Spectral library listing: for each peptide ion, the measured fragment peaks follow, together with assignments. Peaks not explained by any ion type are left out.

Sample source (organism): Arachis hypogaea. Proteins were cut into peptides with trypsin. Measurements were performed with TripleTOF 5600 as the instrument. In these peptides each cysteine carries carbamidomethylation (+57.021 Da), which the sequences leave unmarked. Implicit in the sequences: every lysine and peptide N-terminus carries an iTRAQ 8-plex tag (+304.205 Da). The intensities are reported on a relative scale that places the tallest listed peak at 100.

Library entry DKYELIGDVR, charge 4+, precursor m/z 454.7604
136.073 66 imm(Y)
158.092 12 y1-NH3
175.118 29 y1
274.187 100 y2
305.210 23 cleaved tag
392.244 9 a1
420.233 39 b1
446.239 16 y4
559.330 24 y5
629.377 9 b5++
672.405 22 y6
852.530 29 b2
987.609 13 a3
1015.595 18 b3
Confidence: 90%

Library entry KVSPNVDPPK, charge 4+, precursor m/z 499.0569
305.209 25 cleaved tag
426.197 16 int. PNVD
451.313 56 y1
548.369 100 y2
645.422 73 y3
674.912 20 b7++
737.503 48 b1
836.578 26 b2
895.605 7 a3
923.613 31 b3
1134.719 38 b5
Confidence: 99%

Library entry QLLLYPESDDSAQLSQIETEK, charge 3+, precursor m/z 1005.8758
216.096 13 int. SQ
227.103 24 int. PE
242.148 7 int. QL
305.209 17 cleaved tag
314.134 7 int. PES
433.269 63 b1
451.310 43 y1
518.354 9 a2
544.189 34 int. PESDD
546.347 67 b2
631.219 12 int. PESDDS
631.454 9 a3
659.446 58 b3
681.404 24 y3
772.533 100 b4
792.451 17 y4-H2O
810.444 49 y4
907.591 17 a5
923.522 21 y5
935.568 74 b5
1033.573 10 y6-H2O
1138.614 11 y7
1161.680 10 b7
1363.745 8 b9
1379.763 9 y9
Confidence: 99%

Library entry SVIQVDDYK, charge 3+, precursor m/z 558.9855
136.074 34 imm(Y)
305.214 12 cleaved tag
392.242 57 b1
440.288 6 int. VIQV
451.318 52 y1
463.314 22 a2
473.293 33 b2-H2O
491.309 100 b2
604.400 33 b3
614.378 16 y2
729.404 12 y3
732.458 32 b4
844.440 11 y4
943.505 7 y5
Confidence: 99%

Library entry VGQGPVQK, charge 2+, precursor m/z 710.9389
404.279 17 b1
451.314 8 y1
579.366 5 y2
589.357 9 b3
775.490 4 y4
832.525 5 y5
970.546 7 b7
1017.586 16 y7
1420.862 100 precursor
Confidence: 99%